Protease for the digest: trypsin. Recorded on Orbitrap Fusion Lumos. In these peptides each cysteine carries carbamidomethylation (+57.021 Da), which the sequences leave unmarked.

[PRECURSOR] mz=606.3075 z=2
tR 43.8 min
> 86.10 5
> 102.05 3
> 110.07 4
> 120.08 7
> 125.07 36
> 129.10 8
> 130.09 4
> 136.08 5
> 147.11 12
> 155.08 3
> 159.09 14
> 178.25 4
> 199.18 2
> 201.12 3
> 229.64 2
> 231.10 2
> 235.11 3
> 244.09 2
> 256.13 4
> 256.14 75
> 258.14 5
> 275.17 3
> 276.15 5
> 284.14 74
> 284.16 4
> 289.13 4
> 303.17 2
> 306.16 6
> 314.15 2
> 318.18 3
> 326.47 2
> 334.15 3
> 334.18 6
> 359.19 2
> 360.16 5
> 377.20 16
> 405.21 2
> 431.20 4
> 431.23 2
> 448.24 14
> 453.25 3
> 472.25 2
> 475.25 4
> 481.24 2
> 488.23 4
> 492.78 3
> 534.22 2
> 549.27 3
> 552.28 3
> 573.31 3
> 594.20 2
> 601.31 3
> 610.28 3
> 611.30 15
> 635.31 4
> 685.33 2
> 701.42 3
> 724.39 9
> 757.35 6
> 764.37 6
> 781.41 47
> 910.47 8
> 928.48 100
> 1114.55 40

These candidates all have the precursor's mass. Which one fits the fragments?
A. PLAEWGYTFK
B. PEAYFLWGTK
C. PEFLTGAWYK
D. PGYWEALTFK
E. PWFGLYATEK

E
In terms of matched b and y ions, the counts are 2 for A, 2 for B, 2 for C, 3 for D and 14 for E.

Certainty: secure, 99%
Annotation: 147.11 is y1, 276.15 is y2, 377.20 is y3, 448.24 is y4, 611.30 is y5, 724.39 is y6, 781.41 is y7, 928.48 is y8, 1114.55 is y9, 284.14 is b2, 431.20 is b3, 488.23 is b4, 601.31 is b5, 764.37 is b6, 129.10 is y1-H2O, 130.09 is y1-NH3, 258.14 is y2-H2O, 359.19 is y3-H2O, 910.47 is y8-H2O, 549.27 is y9-NH3++, 256.14 is a2, 573.31 is a5, 231.10 is internal TE, 235.11 is internal YA, 306.16 is internal WF-CO, 318.18 is internal FGL, 334.15 is internal WF, 334.18 is internal GLY, 405.21 is internal GLYA, 481.24 is internal FGLY, 86.10 is immonium L/I, 102.05 is immonium E, 120.08 is immonium F, 136.08 is immonium Y, 159.09 is immonium W